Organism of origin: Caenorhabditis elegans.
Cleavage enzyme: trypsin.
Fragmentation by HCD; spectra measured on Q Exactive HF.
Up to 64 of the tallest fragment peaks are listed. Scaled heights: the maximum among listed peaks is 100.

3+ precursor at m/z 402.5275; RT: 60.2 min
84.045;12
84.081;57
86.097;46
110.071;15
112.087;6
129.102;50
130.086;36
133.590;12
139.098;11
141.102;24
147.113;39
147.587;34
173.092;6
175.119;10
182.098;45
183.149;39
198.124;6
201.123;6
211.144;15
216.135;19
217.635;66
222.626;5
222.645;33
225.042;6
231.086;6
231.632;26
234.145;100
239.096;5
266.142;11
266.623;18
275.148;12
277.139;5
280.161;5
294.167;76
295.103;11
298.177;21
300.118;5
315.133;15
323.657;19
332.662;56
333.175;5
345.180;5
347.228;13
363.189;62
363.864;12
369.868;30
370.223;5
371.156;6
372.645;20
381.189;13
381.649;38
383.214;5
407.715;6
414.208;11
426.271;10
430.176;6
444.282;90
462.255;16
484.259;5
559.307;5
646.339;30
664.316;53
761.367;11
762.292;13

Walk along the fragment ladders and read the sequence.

In neutral form, the 3+ precursor at m/z 402.5275 has a mass of 1204.561 Da.

y series, C-terminal residue first, counted from water plus a proton (19.018):
y1 147.113: +128.095 = K
y2 234.145: +87.032 = S
y3 347.228: +113.083 = L/I
y4 444.282: +97.054 = P
y5 559.307: +115.025 = D
y6 646.339: +87.032 = S
From the final y ion to the full peptide (MH+): 559.23 = a gap, not read here

Series: b; read from: N-terminus; start: a proton (1.007):
b2 294.167: +293.160 = a gap (could be H + R, in either order)
b ion 762.292: +468.125 = a gap, not read here

Joining the ladders at b 294.167 and y 646.339: 266.07 = a gap, not read here

Sequence with mass gaps: <gap 293.160><gap 266.07>SDPLSK. Leu and Ile weigh the same, so both are written L.

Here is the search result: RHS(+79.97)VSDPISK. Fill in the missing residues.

RH weighs 293.160, for the gap of 293.160.
S(+79.97)V weighs 266.067, for the gap of 266.07.
The whole peptide comes to 1204.560 Da, against 1204.561 measured.

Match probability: 99%
What each peak is: {"y2": 234.145, "y4": 444.282, "b2": 294.167, "b3-H3PO4": 363.189, "K-NH3 immonium": 84.081, "b6-H3PO4^2": 332.662, "b6-H3PO4": 664.316, "y1-H2O": 129.102, "L/I immonium": 86.097, "b3-H3PO4^2": 182.098, "y1": 147.113, "PI-CO internal": 183.149, "b6^2": 381.649, "y1-NH3": 130.086, "b2^2": 147.587, "y4^2": 222.645, "precursor-H3PO4^3": 369.868, "y6": 646.339, "b4-H3PO4^2": 231.632, "PIS internal": 298.177, "b6-H2O^2": 372.645, "y2-H2O": 216.135, "b4-H3PO4": 462.255, "b5-H2O^2": 315.133, "H immonium": 110.071, "PI internal": 211.144, "y3": 347.228, "b6": 762.292, "b7-H3PO4^2": 381.189, "b5-H3PO4^2": 275.148, "b7-H3PO4": 761.367, "y4-H2O": 426.271, "y8-H3PO4^2": 407.715, "R-NH3 immonium": 112.087, "IS internal": 201.123, "b3^2": 231.086, "b7^2": 430.176, "y5": 559.307, "y5^2": 280.161, "b2-NH3": 277.139, "SDP internal": 300.118}